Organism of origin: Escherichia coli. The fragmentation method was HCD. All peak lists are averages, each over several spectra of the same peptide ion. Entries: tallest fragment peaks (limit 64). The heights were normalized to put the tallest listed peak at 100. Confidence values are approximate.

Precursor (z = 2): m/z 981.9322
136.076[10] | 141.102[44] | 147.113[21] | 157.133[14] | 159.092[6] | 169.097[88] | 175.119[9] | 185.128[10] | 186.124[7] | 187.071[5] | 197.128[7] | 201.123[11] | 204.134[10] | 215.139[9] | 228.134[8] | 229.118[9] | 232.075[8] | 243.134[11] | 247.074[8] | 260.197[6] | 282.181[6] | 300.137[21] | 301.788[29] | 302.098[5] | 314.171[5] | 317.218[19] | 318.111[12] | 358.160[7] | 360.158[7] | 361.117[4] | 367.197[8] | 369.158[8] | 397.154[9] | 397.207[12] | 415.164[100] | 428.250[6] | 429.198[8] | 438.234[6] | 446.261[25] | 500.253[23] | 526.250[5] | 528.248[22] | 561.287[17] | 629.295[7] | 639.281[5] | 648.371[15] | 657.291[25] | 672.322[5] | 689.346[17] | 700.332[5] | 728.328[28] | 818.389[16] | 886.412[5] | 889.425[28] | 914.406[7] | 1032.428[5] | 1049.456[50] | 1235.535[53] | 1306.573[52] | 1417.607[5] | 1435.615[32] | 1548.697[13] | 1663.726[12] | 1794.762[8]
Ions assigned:
147.113,y1
260.197,y2
317.218,y3
446.261,y4
561.287,y5
689.346,y6
818.389,y7
889.425,y8
1049.456,y9
1235.535,y10
1306.573,y11
1435.615,y12
1548.697,y13
1663.726,y14
1794.762,y15
169.097,b2
300.137,b3
415.164,b4
528.248,b5
657.291,b6
728.328,b7
914.406,b8
428.250,y4-H2O
672.322,y6-NH3
1032.428,y9-NH3
1417.607,y12-H2O
397.154,b4-H2O
639.281,b6-H2O
141.102,a2
500.253,a5
629.295,a6
700.332,a7
886.412,a8
187.071,int. EG
201.123,int. DL-CO
215.139,int. LE-CO
229.118,int. DL
232.075,int. C(cam)A
243.134,int. LE
247.074,int. MD
302.098,int. DEG
314.171,int. LEA
318.111,int. AMD
358.160,int. DLE
360.158,int. MDL
361.117,int. C(cam)AE
429.198,int. DLEA
159.092,imm(W)
Best hit: PAMDLEAWC(cam)AEQDEGLK (secure)
Modified residues: carbamidomethylation on C9
Molecular formula: C83H127N21O30S2
Explained intensity: 84%
Source protein: Ribosomal RNA small subunit methyltransferase E (rsmE, P0AGL7)
Location: 152-168
Residues the ladder does not order: P1-A2